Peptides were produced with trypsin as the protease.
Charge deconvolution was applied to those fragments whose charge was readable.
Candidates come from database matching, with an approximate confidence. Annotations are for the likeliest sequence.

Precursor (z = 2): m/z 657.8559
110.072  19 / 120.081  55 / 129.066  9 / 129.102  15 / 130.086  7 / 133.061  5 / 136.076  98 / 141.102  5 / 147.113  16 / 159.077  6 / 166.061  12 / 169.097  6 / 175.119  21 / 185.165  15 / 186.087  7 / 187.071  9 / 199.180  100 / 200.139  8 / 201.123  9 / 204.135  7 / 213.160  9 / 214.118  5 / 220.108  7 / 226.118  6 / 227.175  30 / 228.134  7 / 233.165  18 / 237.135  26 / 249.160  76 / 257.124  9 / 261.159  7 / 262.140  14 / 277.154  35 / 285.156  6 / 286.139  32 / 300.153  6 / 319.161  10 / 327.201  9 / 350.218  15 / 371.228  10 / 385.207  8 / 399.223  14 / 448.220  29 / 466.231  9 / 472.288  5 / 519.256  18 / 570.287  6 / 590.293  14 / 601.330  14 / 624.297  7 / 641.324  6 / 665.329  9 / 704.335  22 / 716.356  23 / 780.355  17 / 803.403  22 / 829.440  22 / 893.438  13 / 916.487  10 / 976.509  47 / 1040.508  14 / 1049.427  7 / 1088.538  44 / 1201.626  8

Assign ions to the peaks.
y1 147.113, y2 262.140, y3 448.220, y4 519.256, y5 590.293, y6 704.335, y7 803.403, y8 916.487, y10 1088.538, y11 1201.626, b2 227.175, b4 399.223, y1-H2O 129.102, y1-NH3 130.086, a2 199.180, a4 371.228, internal NAA 257.124, internal VNA 285.156, internal LGD 286.139, internal IVN 327.201, internal GDIV 385.207

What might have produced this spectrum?
ILGDIVNAAWDK
Confidence: near certain, 99%

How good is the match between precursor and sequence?
Taking 657.8563 as the calculated m/z, the error equals -0.5 ppm.